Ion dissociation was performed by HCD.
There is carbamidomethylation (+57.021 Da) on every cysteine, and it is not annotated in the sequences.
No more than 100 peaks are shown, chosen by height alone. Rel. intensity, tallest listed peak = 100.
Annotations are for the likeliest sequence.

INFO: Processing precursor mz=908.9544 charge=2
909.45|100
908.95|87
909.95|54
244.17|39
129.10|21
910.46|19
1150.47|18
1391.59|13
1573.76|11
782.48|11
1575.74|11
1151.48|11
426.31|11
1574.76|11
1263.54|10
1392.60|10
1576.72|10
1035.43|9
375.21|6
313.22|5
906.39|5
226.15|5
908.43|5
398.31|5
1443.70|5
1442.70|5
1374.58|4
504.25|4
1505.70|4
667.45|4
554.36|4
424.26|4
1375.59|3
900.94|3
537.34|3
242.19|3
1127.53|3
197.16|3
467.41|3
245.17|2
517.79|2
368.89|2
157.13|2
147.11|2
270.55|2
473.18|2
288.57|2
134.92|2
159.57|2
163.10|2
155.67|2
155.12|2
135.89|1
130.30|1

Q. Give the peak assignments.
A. 147.11: y1, 244.17: y2, 375.21: y3, 504.25: y4, 906.39: y8, 1035.43: y9, 1150.47: y10, 1263.54: y11, 1391.59: y12, 1575.74: y14, 242.19: b2, 313.22: b3, 426.31: b4, 554.36: b5, 667.45: b6, 782.48: b7, 1442.70: b13, 1573.76: b14, 129.10: y1-H2O, 226.15: y2-H2O, 1374.58: y12-NH3, 537.34: b5-NH3, 398.31: a4, 908.95: precursor(2+), 245.17: y2 13C, 909.45: precursor(2+) 13C, 909.95: precursor(2+) 13C2, 910.46: precursor(2+) 13C3, 1375.59: y12-NH3 13C, 1392.60: y12 13C, 1443.70: b13 13C, 1574.76: b14 13C

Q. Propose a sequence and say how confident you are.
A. {"KLAIQIDEGESEEMPK": "confident"}